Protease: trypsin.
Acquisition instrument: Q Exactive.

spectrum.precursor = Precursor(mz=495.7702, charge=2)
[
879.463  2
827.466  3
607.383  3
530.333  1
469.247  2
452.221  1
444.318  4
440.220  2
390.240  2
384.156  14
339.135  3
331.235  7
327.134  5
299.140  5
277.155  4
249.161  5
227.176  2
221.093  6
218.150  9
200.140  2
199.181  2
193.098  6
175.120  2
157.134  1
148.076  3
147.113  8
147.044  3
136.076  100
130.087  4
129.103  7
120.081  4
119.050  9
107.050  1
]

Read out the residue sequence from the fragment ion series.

Given a precursor m/z of 495.7702 and a charge of 2+, the neutral mass equals 989.526 Da.

y-ion series, C-terminus onward, starting at 19.018 (water plus a proton):
y1 147.113: +128.095 = K
y2 218.150: +71.037 = A
y3 331.235: +113.085 = L/I
y4 444.318: +113.083 = L/I
y5 607.383: +163.065 = Y
y7 827.466: +220.083 = tentatively G + Y, order unknown
Intact peptide (MH+) less the final y ion: 163.07 = Y

Reading the b ions from the N-terminus, with a proton (1.007) as the start:
b2 221.093: +220.086 = tentatively G + Y, order unknown
b3 384.156: +163.063 = Y

Given the precursor mass, the b ion at 221.093 and the y ion at 827.466 break bonds that are 57.02 apart: G

Spectrum assigned to YGYYILAK (calc. 989.522 Da). The mass differences alone cannot distinguish L from I.

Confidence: 0.99
Fragment assignments:
y1-H2O 129.103
y1-NH3 130.087
imm Y 136.076
y1 147.113
a2 193.098
internal IL-CO 199.181
y2-H2O 200.140
y2 218.150
b2 221.093
internal IL 227.176
internal YI-CO 249.161
internal YI 277.155
internal YY-CO 299.140
internal YY 327.134
y3 331.235
b3 384.156
internal YIL 390.240
internal YYI 440.220
y4 444.318
y5 607.383
y7 827.466